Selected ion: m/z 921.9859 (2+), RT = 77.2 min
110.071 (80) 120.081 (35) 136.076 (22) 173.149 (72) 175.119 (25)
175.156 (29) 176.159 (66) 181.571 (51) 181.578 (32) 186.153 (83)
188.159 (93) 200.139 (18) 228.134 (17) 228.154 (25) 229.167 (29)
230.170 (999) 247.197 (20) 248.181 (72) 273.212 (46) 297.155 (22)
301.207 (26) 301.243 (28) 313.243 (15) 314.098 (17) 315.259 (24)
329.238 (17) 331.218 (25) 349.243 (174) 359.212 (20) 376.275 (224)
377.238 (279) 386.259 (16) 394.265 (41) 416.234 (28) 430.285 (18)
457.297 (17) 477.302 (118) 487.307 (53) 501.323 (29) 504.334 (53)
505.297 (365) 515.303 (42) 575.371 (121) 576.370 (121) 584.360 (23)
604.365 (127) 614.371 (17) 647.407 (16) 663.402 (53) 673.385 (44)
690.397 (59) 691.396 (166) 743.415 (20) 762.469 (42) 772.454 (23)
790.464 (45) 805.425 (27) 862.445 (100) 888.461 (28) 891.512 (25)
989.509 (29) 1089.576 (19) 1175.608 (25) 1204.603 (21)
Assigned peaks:
120.08 immonium F
200.14 int(QV-CO)
228.13 int(QV)
230.17 tag ion
349.24 a1
376.28 y1
377.24 b1
477.30 a2
487.31 y2-NH3
504.33 y2
505.30 b2
575.37 y3
576.37 a3
604.37 b3
663.40 a4
673.39 b4-H2O
690.40 y4
691.40 b4
762.47 a5
772.45 b5-H2O
790.46 b5
805.43 y5
888.46 y6-CH4SO
891.51 b6
989.51 y7-CH4SO
1089.58 b8-CH4SO
1175.61 y9-CH4SO
1204.60 b9-CH4SO
First choice: (+229.16)-FQVSVTM(+15.99)DDAQK(+229.16) (firm, 99%)
Chemical formula: C74[13C]8H133N17[15N]2O26S | Share of listed intensity explained: 72% | Bond coverage: 11 of 11 | From protein: Serine/threonine-protein kinase WNK1 (Wnk1, P83741) | Location: 1855-1866 | Taxon: Mus musculus | Neutral mass: 1841.957 Da | Residues the ladder does not order: none

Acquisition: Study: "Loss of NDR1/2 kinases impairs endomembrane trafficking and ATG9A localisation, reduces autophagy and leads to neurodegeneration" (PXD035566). Sample species: Mus musculus. Sample conditions: strain: C57BL/6J background; material: hippocampus; time: postnatal day 20; extract: total proteome (phospho-enrichment flow-through), high-pH reversed-phase fraction; tmt mix: 5 control and 5 Ndr1/2 double knockout hippocampi; fraction: high-pH fraction 4. The digest was prepared with trypsin. Spectra were recorded on Orbitrap Eclipse using HCD fragmentation.